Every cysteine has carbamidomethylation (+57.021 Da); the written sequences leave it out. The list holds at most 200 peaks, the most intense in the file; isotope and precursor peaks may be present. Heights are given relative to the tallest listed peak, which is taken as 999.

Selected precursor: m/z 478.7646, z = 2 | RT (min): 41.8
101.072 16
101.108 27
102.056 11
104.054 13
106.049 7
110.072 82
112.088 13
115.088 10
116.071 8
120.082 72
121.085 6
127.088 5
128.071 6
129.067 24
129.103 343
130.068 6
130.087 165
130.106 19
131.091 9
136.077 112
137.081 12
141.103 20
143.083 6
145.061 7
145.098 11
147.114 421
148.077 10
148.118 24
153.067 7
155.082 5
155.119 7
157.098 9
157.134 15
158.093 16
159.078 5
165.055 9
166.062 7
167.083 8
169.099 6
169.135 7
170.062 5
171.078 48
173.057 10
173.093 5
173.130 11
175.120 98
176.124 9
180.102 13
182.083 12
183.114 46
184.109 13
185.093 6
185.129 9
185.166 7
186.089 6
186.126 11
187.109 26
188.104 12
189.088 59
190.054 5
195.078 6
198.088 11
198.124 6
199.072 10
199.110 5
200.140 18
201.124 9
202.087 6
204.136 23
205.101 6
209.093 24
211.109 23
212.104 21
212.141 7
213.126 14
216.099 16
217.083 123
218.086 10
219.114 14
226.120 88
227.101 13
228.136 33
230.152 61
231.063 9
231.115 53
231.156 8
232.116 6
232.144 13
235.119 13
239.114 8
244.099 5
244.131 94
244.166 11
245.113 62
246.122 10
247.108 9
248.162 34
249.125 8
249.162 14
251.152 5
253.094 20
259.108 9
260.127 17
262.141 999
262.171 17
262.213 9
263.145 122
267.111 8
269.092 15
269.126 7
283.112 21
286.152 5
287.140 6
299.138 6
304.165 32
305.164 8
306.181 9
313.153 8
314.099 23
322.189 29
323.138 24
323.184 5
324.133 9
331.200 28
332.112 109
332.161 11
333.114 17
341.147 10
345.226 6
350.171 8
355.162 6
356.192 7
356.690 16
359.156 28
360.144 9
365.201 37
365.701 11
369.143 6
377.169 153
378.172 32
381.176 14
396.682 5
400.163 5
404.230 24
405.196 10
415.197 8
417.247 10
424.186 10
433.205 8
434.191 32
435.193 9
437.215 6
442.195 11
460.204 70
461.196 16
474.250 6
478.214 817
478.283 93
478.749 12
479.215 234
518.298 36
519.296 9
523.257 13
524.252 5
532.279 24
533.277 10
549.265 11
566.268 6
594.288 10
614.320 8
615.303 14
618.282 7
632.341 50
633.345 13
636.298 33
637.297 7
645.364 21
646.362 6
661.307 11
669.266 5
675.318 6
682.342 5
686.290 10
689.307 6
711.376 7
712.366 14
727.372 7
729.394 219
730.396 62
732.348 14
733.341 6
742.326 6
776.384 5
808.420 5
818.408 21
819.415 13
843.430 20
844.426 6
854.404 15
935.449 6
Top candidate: INPNTLER
Confidence in the match: 90%
Elemental formula: C40H69N13O14
Explained intensity: 11%
Bonds covered: 7 of 7
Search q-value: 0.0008
Protein: Nuclear cap-binding protein subunit 2 (Q1HE01)
Residues: 147-154
Protein's organism: Bombyx mori
Observed mass: 955.515 Da
Peak assignments: [(102.056, "E immonium"), (112.088, "R-NH3 immonium"), (158.093, "y1-NH3"), (175.120, "y1"), (176.124, "y1 13C"), (200.140, "a2"), (211.109, "b2-NH3"), (228.136, "b2"), (286.152, "y2-H2O"), (287.140, "y2-NH3"), (304.165, "y2"), (356.192, "y6-H2O(2+)"), (356.690, "y6-NH3(2+)"), (365.201, "y6(2+)"), (365.701, "y6(2+) 13C"), (417.247, "y3"), (518.298, "y4"), (523.257, "b5-NH3"), (632.341, "y5"), (633.345, "y5 13C"), (712.366, "y6-NH3"), (729.394, "y6"), (730.396, "y6 13C"), (843.430, "y7")]

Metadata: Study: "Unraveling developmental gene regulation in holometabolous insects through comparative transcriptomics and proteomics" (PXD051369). The sample was taken from Bombyx mori. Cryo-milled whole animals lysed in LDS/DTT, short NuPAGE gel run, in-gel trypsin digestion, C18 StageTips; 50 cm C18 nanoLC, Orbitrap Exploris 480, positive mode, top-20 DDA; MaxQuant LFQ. Sample conditions: material: whole animal; time: egg, freshly laid (white); stage: egg. The peptides come from proteins digested with trypsin. Mass spectrometer Orbitrap Exploris 480, fragmentation HCD.